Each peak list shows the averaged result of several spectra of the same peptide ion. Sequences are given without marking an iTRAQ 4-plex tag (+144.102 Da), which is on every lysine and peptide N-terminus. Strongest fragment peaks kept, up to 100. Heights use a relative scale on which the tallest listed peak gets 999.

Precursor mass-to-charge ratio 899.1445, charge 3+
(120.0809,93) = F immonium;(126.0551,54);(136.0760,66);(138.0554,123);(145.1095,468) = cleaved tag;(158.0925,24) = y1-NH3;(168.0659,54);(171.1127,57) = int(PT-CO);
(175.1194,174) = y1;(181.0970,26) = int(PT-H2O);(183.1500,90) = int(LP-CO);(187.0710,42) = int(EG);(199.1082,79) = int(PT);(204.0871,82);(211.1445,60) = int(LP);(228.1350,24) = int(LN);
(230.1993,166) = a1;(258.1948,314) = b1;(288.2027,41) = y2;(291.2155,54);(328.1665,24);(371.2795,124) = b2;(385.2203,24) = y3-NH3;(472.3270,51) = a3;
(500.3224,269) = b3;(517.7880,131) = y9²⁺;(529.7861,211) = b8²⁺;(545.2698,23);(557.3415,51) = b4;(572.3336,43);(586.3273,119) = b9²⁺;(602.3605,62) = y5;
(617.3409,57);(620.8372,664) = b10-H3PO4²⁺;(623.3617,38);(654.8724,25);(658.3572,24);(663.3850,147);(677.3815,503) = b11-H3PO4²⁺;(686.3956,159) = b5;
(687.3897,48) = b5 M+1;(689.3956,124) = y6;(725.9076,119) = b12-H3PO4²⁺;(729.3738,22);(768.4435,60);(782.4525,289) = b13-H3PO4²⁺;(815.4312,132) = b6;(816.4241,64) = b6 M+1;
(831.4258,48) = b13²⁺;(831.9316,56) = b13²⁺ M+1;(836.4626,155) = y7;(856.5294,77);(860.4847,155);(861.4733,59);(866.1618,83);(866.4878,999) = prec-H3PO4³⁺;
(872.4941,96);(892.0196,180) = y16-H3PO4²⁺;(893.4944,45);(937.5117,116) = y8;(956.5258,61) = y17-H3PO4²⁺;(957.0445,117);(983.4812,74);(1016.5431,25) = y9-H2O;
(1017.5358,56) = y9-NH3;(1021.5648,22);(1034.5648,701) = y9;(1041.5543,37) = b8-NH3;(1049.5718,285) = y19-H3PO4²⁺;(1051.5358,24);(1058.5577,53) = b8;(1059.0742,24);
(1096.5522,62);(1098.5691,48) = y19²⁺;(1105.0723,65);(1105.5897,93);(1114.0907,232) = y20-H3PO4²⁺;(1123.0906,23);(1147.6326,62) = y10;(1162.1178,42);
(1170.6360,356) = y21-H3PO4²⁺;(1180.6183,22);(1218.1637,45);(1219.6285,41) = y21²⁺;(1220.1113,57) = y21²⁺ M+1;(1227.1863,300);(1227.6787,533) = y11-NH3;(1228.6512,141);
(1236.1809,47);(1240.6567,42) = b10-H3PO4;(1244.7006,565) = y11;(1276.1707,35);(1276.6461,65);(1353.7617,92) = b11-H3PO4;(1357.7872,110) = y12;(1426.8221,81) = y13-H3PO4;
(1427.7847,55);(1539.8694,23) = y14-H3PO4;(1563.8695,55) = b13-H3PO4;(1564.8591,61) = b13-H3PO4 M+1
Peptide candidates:
  LLEGEESRIS(ph)LPLPTFSSLNLR 0.99
Modified residues: phosphorylation on S10
Theoretical neutral mass: 2694.4115 Da
Explained intensity: 79%
Cleavages seen: 18 of 21
From protein: Vimentin (Vim, P20152)
Location: 403-424
Residues whose order the peaks leave open: S7-R8, S18-N20

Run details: The material is from Mus musculus. Peptide fragmentation: HCD.